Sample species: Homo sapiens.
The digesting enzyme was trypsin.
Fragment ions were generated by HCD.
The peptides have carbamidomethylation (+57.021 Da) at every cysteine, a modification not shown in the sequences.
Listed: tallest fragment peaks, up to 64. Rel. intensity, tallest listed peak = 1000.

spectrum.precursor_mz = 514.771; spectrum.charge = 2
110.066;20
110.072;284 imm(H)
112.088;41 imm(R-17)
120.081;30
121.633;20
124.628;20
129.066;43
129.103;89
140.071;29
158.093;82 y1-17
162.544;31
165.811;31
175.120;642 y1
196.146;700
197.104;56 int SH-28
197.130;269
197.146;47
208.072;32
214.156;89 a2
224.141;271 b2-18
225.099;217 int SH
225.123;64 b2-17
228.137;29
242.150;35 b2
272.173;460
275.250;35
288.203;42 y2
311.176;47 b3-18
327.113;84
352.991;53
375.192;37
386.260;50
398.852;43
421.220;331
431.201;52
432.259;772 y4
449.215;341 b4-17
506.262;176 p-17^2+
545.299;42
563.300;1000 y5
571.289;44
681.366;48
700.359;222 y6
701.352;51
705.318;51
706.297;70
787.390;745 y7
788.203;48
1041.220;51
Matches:
1. QLSHMGSIR: high
PTMs: none | Molecular formula: C42H73N15O13S | Calculated monoisotopic mass: 1027.5233 Da | Share of listed intensity explained: 64% | Protein: Kelch repeat and BTB domain-containing protein 6 (KBTBD6, Q86V97) | Residues: 202-210 | Residues the ladder does not order: Q1-L2, G6-S7